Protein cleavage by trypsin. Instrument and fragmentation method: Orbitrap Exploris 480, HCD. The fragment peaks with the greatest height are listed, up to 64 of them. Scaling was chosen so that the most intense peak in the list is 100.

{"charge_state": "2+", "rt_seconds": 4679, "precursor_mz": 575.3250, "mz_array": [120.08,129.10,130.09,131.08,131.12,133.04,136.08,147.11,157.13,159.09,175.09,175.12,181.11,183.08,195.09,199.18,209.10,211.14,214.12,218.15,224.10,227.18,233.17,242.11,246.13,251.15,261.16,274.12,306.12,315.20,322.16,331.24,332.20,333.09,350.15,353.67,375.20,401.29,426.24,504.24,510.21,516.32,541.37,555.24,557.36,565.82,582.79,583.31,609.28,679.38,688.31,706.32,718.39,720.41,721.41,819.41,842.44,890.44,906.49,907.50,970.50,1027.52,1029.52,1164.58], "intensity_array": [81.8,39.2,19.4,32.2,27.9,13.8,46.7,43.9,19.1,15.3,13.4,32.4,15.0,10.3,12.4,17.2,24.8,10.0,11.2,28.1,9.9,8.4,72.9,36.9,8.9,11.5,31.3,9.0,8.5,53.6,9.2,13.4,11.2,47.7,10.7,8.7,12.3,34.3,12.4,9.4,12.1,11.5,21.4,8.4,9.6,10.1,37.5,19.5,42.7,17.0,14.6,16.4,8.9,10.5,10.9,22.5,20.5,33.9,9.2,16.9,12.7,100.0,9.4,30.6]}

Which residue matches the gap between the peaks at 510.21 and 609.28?
The match is valine (V): gap 99.07, residue mass 99.07.

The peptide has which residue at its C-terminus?
K (lysine).

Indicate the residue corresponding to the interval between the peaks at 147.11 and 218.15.
The residue matching the gap of 71.04 is alanine (A), residue mass 71.04.

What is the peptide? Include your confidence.
HADWVPILAK 0.99

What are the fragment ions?
y1-H2O = 129.10, y1-NH3 = 130.09, y1 = 147.11, immonium W = 159.09, a2 = 181.11, b2 = 209.10, y2 = 218.15, b3-H2O = 306.12, y3 = 331.24, b6 2+ = 353.67, b4 = 510.21, y5 = 541.37, b5 = 609.28, b7 = 819.41
Further peaks fit a co-eluting peptide: IC(+57.02)GDIHGQYYDLLR (3+), giving y1 = 175.12, b2 = 274.12, y3 = 401.29, y4 = 516.32, y5 = 679.38, y6 = 842.44, y7 = 970.50, y8 = 1027.52, y9 = 1164.58